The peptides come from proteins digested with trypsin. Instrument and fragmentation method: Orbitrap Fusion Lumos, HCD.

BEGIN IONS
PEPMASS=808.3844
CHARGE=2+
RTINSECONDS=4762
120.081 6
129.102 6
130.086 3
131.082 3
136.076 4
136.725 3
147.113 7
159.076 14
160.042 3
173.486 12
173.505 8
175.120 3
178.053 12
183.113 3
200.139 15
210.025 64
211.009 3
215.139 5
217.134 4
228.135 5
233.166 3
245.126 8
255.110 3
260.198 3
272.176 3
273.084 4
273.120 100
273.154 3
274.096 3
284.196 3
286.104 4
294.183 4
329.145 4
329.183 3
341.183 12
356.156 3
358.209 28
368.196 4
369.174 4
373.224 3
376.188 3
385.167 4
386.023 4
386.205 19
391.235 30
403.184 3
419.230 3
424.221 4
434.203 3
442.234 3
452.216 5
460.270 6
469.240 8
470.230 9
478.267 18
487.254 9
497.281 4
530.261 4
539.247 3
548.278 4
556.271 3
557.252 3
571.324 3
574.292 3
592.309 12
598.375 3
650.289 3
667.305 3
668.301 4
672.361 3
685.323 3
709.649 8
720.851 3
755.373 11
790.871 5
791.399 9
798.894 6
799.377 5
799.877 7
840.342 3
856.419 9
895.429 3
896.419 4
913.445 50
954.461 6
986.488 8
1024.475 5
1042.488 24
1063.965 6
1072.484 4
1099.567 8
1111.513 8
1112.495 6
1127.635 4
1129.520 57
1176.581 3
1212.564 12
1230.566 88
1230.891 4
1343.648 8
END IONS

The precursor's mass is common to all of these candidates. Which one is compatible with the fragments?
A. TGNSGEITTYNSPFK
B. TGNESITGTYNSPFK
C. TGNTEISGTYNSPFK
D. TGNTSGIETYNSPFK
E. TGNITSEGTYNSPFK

Final answer: E, TGNITSEGTYNSPFK.

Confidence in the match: near certain
Matched peaks: y1 = 147.113 | y2 = 294.183 | y3 = 391.235 | y4 = 478.267 | y5 = 592.309 | y6 = 755.373 | y7 = 856.419 | y8 = 913.445 | y9 = 1042.488 | y10 = 1129.520 | y11 = 1230.566 | y12 = 1343.648 | b2 = 159.076 | b3 = 273.120 | b4 = 386.205 | b5 = 487.254 | y1-H2O = 129.102 | y1-NH3 = 130.086 | y3-H2O = 373.224 | y8-H2O = 895.429 | y8-NH3 = 896.419 | y10-H2O = 1111.513 | y10-NH3 = 1112.495 | y11-H2O = 1212.564 | b3-H2O = 255.110 | b4-H2O = 368.196 | b4-NH3 = 369.174 | b5-H2O = 469.240 | b5-NH3 = 470.230 | b6-H2O = 556.271 | b7-H2O = 685.323 | a2 = 131.082 | a3 = 245.126 | a4 = 358.209 | parent-H2O 2+ = 799.377 | parent-NH3 2+ = 799.877 | NI-CO internal = 200.139 | IT internal = 215.139 | NI internal = 228.135 | NIT internal = 329.183 | immonium F = 120.081 | immonium Y = 136.076